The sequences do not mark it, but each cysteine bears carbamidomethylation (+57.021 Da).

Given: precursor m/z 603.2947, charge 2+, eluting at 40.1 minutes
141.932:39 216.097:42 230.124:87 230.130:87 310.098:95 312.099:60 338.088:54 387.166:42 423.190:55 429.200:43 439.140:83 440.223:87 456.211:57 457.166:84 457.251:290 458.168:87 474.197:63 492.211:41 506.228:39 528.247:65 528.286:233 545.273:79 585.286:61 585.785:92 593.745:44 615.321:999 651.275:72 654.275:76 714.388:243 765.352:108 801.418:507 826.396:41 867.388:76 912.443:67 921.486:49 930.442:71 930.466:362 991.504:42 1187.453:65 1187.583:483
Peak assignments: y6 at 615.32; y8 at 801.42; y9 at 930.47; y4 at 457.25; y7 at 714.39; y5 at 528.29; y4-NH3 at 440.22; y9-H2O at 912.44; b4-H2O at 474.20; b3-H2O at 387.17; b4 at 492.21
What it could be:
1) QFESVSAPANR (prob. 0.99)
PTMs: none | Chemical formula: C51H80N16O18 | Calculated monoisotopic mass: 1204.5836 Da | Share of listed intensity explained: 56% | Organism: Schizosaccharomyces pombe | Order not shown by the fragments: Q1-F2, P8-R11

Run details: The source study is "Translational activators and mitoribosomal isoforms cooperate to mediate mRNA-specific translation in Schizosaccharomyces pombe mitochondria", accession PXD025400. The sample was sourced from Schizosaccharomyces pombe 927. Experimental condition: material: mitochondria; extract: anti-cMyc immunoprecipitate. Digestion: trypsin. Analysis was carried out on timsTOF Pro.